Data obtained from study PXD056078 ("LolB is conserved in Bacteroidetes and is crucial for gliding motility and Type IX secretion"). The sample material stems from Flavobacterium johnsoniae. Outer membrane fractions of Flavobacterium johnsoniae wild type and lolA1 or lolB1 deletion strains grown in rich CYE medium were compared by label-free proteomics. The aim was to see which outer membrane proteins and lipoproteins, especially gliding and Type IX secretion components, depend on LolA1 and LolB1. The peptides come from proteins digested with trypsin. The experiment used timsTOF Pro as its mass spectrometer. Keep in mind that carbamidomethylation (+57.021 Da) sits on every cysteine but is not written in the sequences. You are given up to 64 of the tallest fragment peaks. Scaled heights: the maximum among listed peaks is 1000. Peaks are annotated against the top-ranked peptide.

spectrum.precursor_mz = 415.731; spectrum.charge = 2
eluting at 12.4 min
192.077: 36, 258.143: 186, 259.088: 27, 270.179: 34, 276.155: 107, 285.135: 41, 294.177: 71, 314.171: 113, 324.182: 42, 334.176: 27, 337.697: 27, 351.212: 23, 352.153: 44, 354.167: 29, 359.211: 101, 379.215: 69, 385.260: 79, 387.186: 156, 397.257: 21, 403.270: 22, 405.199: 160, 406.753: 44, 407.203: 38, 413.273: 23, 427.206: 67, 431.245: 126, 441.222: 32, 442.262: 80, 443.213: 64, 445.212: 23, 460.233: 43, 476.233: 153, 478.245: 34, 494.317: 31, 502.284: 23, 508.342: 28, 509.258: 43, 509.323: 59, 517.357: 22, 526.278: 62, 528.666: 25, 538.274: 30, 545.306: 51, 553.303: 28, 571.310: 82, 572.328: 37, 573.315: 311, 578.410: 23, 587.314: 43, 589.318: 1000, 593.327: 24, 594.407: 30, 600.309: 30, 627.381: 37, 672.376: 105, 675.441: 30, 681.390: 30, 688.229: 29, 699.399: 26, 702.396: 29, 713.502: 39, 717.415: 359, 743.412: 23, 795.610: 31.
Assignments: 294.177 y(2)+ +FK, 431.245 y(3)+ +H, 502.284 y(4)+ +A, 573.315 y(5)+ +A, 672.376 y(6)+ +V, 743.412 y(7)+ +A, 258.143 b(3)+ +SAV
Best hit: SAVAAHFK [0.99]
PTMs: none
Chemical formula: C38H59N11O10
Theoretical neutral mass: 829.4446 Da
Intensity explained: 17%
Cleavages seen: 6 of 7
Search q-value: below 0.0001
Protein: Linoleoyl-CoA desaturase (SAMN05444388_101159, A0A1M6RM28)
Observed mass: 829.447 Da